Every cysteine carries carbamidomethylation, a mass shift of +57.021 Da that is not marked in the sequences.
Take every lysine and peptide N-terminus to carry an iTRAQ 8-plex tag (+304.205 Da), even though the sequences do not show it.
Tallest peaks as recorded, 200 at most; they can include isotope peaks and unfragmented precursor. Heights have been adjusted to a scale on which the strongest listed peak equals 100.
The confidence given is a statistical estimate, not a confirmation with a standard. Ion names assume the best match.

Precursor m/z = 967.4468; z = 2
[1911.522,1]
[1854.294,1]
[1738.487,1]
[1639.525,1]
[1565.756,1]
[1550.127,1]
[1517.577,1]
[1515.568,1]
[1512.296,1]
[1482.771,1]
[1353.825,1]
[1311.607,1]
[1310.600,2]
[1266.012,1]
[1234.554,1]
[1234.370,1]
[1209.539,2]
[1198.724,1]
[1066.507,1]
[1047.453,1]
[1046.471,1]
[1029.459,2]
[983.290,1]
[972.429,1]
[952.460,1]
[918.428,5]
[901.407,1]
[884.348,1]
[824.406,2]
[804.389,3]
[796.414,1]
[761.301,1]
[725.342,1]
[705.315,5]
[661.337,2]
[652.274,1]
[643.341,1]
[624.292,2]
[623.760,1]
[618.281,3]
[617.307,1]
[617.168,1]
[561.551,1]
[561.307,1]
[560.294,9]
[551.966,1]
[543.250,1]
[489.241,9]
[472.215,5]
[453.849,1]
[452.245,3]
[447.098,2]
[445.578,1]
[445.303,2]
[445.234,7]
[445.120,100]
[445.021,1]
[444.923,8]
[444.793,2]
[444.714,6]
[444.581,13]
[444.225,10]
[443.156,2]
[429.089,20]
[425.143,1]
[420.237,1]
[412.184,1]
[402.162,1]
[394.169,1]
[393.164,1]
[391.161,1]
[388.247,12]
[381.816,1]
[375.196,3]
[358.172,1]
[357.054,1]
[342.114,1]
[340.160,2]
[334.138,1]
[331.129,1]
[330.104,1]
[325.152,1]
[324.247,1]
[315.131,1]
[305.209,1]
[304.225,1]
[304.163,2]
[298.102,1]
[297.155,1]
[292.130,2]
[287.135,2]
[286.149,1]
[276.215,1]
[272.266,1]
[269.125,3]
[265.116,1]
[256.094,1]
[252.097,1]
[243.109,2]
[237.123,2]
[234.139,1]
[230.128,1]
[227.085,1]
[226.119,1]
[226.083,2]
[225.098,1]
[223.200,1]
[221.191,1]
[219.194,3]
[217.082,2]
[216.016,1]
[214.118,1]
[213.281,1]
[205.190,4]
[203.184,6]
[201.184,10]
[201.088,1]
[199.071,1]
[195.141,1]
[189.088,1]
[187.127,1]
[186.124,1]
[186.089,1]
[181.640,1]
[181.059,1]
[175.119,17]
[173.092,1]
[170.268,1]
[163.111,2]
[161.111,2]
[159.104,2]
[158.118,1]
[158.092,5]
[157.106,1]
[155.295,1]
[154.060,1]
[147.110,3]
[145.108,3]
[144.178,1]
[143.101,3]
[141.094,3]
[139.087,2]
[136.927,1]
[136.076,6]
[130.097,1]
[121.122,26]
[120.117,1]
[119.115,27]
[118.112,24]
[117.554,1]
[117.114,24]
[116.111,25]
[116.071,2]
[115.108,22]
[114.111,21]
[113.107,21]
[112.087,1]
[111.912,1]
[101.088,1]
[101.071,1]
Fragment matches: y1 +R = 175.119, y2 +E = 304.163, y3 +A = 375.196, y4 +N = 489.241, y5 +E = 618.281, y6 +S = 705.315, y7 +V = 804.389, y8 +N = 918.428, y9 +Q = 1046.471, y10 +Y = 1209.539, y11 +T = 1310.600, b1 +M(ox) = 452.245, b3 +GD = 624.292, b4 +T = 725.342, y1-H2O = 157.106, y1-NH3 = 158.092, y2-H2O = 286.149, y2-NH3 = 287.135, y3-NH3 = 358.172, y4-NH3 = 472.215, y8-NH3 = 901.407, y9-NH3 = 1029.459, b3-CH4SO = 560.294, b4-CH4SO = 661.337, b5-CH4SO = 824.406, b6-CH4SO = 952.460, b7-CH4SO = 1066.507, int. ENA = 315.131, int. SEN = 331.129, int. SENA = 402.162, Q immonium = 101.071, R-NH3 immonium = 112.087, Y immonium = 136.076, whole tag = 305.209, reporter ion = 113.107, reporter ion = 114.111, reporter ion = 115.108, reporter ion = 116.111, reporter ion = 117.114, reporter ion = 118.112, reporter ion = 119.115, reporter ion = 120.117, reporter ion = 121.122, b3-CH4SO M+1 = 561.307, y11 M+1 = 1311.607
Proposed peptides: {"M(ox)GDTYQNVSENAER": "high"}
PTMs: oxidation on M1 | Theoretical neutral mass: 1932.8790 Da | Bonds covered: 12 of 13 | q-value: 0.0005

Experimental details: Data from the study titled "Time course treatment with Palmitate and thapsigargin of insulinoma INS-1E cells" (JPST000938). The sample material stems from Rattus rattus. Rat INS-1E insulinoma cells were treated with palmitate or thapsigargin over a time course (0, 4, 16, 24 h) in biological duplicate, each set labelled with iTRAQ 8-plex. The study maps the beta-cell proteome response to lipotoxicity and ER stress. Recorded for this sample: material: INS-1E insulinoma cells; strain: INS-1E. Enzyme used for proteolysis: trypsin. Precursors were fragmented using HCD; instrument: LTQ Orbitrap Velos.